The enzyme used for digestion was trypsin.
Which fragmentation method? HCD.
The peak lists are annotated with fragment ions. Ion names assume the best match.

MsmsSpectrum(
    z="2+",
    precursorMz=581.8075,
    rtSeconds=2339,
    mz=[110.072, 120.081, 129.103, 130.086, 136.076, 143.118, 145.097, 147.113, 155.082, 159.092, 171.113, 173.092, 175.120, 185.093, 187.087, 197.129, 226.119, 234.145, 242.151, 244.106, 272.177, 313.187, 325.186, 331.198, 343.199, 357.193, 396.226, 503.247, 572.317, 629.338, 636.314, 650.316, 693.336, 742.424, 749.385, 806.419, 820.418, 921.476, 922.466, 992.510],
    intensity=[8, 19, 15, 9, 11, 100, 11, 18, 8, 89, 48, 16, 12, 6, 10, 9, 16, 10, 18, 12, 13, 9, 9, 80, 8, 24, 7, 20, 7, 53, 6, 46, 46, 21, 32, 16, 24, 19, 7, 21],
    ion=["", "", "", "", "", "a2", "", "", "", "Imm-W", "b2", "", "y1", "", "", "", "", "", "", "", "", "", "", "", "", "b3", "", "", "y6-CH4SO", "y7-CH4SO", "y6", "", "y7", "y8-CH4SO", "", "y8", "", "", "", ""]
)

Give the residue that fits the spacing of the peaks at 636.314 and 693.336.
Subtraction gives 57.022, which matches the residue mass of glycine (G) (57.021).

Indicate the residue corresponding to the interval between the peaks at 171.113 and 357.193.
The step is 186.080; tryptophan (W) has residue mass 186.079 and matches it.

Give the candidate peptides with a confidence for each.
1. LGWIGTGVM[Oxidation]GR	99%

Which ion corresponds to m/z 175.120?
m/z 175.120 corresponds to y1, i.e. the last residue (R), charge 1+.

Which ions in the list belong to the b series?
b2 and b3.